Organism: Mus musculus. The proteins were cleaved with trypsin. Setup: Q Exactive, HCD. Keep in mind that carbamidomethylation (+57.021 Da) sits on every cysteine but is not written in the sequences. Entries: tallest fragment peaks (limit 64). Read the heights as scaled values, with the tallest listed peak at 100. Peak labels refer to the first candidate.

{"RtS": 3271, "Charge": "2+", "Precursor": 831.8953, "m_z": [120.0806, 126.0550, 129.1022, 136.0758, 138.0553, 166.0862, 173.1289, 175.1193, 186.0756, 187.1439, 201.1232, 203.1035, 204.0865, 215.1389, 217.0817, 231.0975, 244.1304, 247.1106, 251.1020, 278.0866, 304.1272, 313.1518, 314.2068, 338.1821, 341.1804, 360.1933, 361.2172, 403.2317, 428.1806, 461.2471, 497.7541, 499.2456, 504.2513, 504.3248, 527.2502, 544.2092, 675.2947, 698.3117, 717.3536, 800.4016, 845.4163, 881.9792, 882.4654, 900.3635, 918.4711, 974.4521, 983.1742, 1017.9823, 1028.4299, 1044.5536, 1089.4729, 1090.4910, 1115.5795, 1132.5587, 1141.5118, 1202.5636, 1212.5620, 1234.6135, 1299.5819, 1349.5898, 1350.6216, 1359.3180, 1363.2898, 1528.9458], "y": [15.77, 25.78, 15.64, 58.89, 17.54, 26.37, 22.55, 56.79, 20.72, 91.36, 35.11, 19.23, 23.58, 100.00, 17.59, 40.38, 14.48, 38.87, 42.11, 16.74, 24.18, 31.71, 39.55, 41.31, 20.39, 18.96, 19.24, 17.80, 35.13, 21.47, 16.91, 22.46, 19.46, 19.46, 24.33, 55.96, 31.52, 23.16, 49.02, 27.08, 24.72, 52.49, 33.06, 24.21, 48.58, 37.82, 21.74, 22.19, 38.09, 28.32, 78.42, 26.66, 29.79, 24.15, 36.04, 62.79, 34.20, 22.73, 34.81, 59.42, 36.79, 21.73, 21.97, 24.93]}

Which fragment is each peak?
y1 +R: 175.1193
y3 +LD: 403.2317
y6 +GEQ: 717.3536
y7 +Q: 845.4163
y8 +E: 974.4521
y9 +D: 1089.4729
y10 +L: 1202.5636
y11 +M(ox): 1349.5898
y11²⁺: 675.2947
b2 +TL: 215.1389
b3 +V: 314.2068
b4 +M(ox): 461.2471
b7-H2O: 800.4016
a2: 187.1439
LVM(ox) internal: 360.1933

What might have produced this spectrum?
TLVM(ox)LDEQGEQLDR
Est. probability: 90%

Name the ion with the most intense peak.
The ion b2 accounts for m/z 215.1389: the first 2 residues (TL), charge 1+.

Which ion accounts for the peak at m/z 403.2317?
Peak m/z 403.2317 -> y3: the last 3 residues (LDR), charge 1+.

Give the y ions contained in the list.
y1, y3, y6, y7, y8, y9, y10 and y11.

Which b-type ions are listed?
b2, b3 and b4.